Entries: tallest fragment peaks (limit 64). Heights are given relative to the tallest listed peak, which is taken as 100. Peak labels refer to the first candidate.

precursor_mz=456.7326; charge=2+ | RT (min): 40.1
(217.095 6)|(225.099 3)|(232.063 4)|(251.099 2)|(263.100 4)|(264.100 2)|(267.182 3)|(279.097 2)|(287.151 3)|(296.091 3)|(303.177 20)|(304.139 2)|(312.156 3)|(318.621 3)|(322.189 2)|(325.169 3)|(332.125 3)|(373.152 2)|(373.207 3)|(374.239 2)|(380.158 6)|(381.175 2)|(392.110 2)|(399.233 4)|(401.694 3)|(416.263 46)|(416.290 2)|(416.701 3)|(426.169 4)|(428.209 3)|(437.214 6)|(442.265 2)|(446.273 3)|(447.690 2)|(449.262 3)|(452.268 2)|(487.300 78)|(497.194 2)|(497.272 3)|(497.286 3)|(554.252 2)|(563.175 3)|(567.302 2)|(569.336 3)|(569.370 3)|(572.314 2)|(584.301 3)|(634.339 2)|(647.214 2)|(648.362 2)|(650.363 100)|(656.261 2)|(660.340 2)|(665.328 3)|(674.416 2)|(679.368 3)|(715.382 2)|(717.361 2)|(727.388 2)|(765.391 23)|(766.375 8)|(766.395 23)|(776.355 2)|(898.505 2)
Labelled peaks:
| m/z | ion |
|---|---|
| 650.36 | y6 |
| 487.30 | y5 |
| 416.26 | y4 |
| 765.39 | y7 |
| 303.18 | y3 |
| 263.10 | b2 |
| 399.23 | y4-NH3 |
| 426.17 | b3 |
| 279.10 | internal DY |
Candidate peptides:
- FDYALGAR: 0.99
PTMs: none | Formula: C42H61N11O12 | Explained intensity: 62% | Backbone bonds with an ion: 5 of 7 | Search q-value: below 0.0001 | Protein: YaiO beta-barrel domain-containing protein (Fjoh_3923, A5FCY8) | Organism: Flavobacterium johnsoniae | Observed mass: 911.451 Da

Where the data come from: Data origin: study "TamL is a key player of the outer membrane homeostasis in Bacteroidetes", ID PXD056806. Species sampled: Flavobacterium johnsoniae. Digested with trypsin. The measurements were made on timsTOF Pro.